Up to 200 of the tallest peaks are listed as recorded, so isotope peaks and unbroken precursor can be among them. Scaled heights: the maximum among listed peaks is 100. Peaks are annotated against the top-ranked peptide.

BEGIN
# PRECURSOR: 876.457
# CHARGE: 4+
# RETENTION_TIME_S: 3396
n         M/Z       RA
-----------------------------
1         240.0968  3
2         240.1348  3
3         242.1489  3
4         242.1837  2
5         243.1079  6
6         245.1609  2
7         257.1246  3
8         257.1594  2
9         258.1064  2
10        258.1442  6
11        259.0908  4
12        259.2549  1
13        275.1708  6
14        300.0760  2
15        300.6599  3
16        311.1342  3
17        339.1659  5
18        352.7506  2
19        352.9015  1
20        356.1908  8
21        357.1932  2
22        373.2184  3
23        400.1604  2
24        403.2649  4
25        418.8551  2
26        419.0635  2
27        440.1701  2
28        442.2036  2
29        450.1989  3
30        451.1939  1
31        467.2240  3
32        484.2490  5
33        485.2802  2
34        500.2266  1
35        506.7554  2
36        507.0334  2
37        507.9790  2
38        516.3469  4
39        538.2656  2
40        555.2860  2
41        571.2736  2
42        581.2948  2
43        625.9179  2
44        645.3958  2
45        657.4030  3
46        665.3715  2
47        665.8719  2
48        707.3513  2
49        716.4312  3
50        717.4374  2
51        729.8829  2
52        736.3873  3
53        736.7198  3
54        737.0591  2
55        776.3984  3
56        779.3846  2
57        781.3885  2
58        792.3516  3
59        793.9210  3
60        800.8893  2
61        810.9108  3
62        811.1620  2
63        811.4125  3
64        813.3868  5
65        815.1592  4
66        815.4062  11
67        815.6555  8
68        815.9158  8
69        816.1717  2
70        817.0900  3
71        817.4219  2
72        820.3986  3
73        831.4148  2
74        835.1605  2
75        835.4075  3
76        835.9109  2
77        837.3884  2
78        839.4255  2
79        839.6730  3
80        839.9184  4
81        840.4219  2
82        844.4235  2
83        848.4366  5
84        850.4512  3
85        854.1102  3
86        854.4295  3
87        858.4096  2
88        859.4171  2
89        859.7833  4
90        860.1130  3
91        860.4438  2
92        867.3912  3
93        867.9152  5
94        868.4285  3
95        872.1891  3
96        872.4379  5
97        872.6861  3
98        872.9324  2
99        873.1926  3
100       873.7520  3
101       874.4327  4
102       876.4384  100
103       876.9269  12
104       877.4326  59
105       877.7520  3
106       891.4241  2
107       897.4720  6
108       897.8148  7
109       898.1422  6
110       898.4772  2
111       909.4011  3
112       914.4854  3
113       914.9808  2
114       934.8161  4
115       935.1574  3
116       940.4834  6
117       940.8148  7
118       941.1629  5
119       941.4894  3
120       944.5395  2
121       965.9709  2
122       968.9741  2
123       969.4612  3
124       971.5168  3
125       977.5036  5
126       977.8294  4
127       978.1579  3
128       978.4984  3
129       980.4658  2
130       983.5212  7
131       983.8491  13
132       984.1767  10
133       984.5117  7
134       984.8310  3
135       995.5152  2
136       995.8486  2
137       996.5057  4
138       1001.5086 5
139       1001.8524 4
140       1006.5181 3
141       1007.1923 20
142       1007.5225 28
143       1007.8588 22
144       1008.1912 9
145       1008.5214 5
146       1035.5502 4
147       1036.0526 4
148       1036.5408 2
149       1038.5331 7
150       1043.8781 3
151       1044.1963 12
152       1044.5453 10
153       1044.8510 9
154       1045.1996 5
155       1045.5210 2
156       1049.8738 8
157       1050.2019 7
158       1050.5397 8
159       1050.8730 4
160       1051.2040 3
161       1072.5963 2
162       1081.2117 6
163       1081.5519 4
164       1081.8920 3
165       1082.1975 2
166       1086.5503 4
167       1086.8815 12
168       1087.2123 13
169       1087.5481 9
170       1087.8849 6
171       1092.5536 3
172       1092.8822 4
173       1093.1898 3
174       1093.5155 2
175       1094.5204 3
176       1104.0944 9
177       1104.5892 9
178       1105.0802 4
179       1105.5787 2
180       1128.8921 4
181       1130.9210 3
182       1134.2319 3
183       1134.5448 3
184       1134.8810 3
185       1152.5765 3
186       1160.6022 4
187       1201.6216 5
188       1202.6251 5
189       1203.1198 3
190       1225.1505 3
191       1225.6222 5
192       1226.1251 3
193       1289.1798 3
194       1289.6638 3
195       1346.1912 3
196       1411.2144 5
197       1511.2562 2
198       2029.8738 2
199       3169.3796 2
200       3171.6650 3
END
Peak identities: 275.1708 = y2 +QK, 403.2649 = y3 +K, 516.3469 = y4 +L, 645.3958 = y5 +E, 716.4312 = y6 +A, 944.5395 = y8 +EV, 1072.5963 = y9 +Q, 1201.6216 = y10 +E, 665.3715 = y11^2+ +K, 729.8829 = y12^2+ +E, 793.9210 = y13^2+ +Q, 850.4512 = y14^2+ +L, 914.4854 = y15^2+ +Q, 1035.5502 = y17^2+ +EI, 1104.0944 = y18^2+ +H, 736.3873 = y18^3+, 1160.6022 = y19^2+ +I, 1225.1505 = y20^2+ +E, 817.0900 = y20^3+, 1289.1798 = y21^2+ +Q, 859.7833 = y21^3+, 897.4720 = y22^3+ +L, 940.4834 = y23^3+ +E, 983.5212 = y24^3+ +E, 1007.1923 = y25^3+ +A, 1049.8738 = y26^3+ +Q, 1092.5536 = y27^3+ +Q, 356.1908 = b3 +LNQ, 484.2490 = b4 +Q, 555.2860 = b5 +A, 813.3868 = b7 +EE, 996.5057 = b25^3+, 257.1594 = y2-H2O, 258.1442 = y2-NH3, 339.1659 = b3-NH3, 467.2240 = b4-NH3, 538.2656 = b5-NH3, 872.1891 = precursor-NH3^4+, 442.2036 = int NQQA, 357.1932 = b3 isotope, 665.8719 = y11^2+ isotope, 717.4374 = y6 isotope, 736.7198 = y18^3+ isotope, 737.0591 = y18^3+ 2nd isotope, 817.4219 = y20^3+ isotope, 860.1130 = y21^3+ isotope, 860.4438 = y21^3+ 2nd isotope, 872.4379 = precursor-NH3^4+ isotope, 872.6861 = precursor-NH3^4+ 2nd isotope, 872.9324 = precursor-NH3^4+ 3rd isotope, 914.9808 = y15^2+ isotope, 940.8148 = y23^3+ isotope, 983.8491 = y24^3+ isotope, 984.1767 = y24^3+ 2nd isotope, 984.5117 = y24^3+ 3rd isotope, 1007.5225 = y25^3+ isotope, 1007.8588 = y25^3+ 2nd isotope, 1008.1912 = y25^3+ 3rd isotope, 1036.0526 = y17^2+ isotope, 1050.2019 = y26^3+ isotope, 1050.5397 = y26^3+ 2nd isotope, 1050.8730 = y26^3+ 3rd isotope, 1092.8822 = y27^3+ isotope, 1104.5892 = y18^2+ isotope, 1202.6251 = y10 isotope
Proposed peptides: {"LNQQAEELQEIHEIQLQEKEQEVAELKQK": "99%"}
PTMs: none
Elemental formula: C150H248N42O54
Share of listed intensity explained: 35%
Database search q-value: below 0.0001
Species: Homo sapiens
Order not fixed by the main ion series: L1-N2, E13-I14, E22-V23, Q28-K29

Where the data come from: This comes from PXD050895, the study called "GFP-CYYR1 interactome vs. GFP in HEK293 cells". This one is from Homo sapiens. Recorded for this sample: strain: HEK293; material: cell lysate; extract: GFP-Trap affinity pull-down. Digestion protease: trypsin. Spectra were recorded on Q Exactive HF-X using HCD fragmentation.